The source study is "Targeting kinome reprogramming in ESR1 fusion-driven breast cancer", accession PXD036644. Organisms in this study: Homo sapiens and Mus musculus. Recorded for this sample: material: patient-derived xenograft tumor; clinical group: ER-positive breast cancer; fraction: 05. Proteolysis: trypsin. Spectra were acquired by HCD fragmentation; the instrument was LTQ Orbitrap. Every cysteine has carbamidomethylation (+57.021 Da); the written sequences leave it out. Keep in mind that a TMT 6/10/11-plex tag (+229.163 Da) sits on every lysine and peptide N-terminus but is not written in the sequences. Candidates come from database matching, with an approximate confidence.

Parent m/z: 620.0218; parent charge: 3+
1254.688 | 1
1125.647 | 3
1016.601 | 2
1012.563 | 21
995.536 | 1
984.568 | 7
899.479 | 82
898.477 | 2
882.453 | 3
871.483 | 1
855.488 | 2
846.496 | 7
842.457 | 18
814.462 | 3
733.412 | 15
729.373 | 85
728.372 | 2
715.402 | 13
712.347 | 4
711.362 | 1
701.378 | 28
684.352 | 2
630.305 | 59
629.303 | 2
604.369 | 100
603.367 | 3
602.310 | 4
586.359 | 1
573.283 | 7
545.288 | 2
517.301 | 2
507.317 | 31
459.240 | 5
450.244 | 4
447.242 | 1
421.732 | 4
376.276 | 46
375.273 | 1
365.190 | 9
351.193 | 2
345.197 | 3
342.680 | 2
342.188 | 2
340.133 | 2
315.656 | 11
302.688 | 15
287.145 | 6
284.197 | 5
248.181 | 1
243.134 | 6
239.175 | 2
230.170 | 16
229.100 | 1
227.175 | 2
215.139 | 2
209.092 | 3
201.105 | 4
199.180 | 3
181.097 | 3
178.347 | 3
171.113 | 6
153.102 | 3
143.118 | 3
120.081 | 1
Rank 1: DNNGVIGLLEPMK, 0.99
Formula: C76[13C]8H142N18[15N]2O24S | Theoretical neutral mass: 1857.0436 Da | Intensity explained: 89% | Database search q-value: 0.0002 | Order not shown by the fragments: none
Matched peaks:
1254.688 | 1 <b10>
1125.647 | 3 <b9>
1016.601 | 2 <y7>
1012.563 | 21 <b8>
995.536 | 1 <b8-17>
984.568 | 7 <a8>
899.479 | 82 <b7>
898.477 | 2 <none>
882.453 | 3 <b7-17>
871.483 | 1 <a7>
855.488 | 2 <none>
846.496 | 7 <y5>
842.457 | 18 <b6>
814.462 | 3 <a6>
733.412 | 15 <y4>
729.373 | 85 <b5>
728.372 | 2 <none>
715.402 | 13 <y4-18>
712.347 | 4 <b5-17>
711.362 | 1 <b5-18>
701.378 | 28 <a5>
684.352 | 2 <none>
630.305 | 59 <b4>
629.303 | 2 <none>
604.369 | 100 <y3>
603.367 | 3 <none>
602.310 | 4 <a4>
586.359 | 1 <y3-18>
573.283 | 7 <b3>
545.288 | 2 <a3>
517.301 | 2 <none>
507.317 | 31 <y2>
459.240 | 5 <b2>
450.244 | 4 <none>
447.242 | 1 <none>
421.732 | 4 <none>
376.276 | 46 <y1>
375.273 | 1 <none>
365.190 | 9 <none>
351.193 | 2 <none>
345.197 | 3 <b1>
342.680 | 2 <none>
342.188 | 2 <none>
340.133 | 2 <none>
315.656 | 11 <none>
302.688 | 15 <y3^2+>
287.145 | 6 <none>
284.197 | 5 <int. IGL>
248.181 | 1 <none>
243.134 | 6 <int. LE>
239.175 | 2 <none>
230.170 | 16 <cleaved tag>
229.100 | 1 <int. PM>
227.175 | 2 <int. LL>
215.139 | 2 <int. LE-28>
209.092 | 3 <none>
201.105 | 4 <int. PM-28>
199.180 | 3 <int. LL-28>
181.097 | 3 <none>
178.347 | 3 <none>
171.113 | 6 <int. IG>
153.102 | 3 <none>
143.118 | 3 <int. IG-28>
120.081 | 1 <none>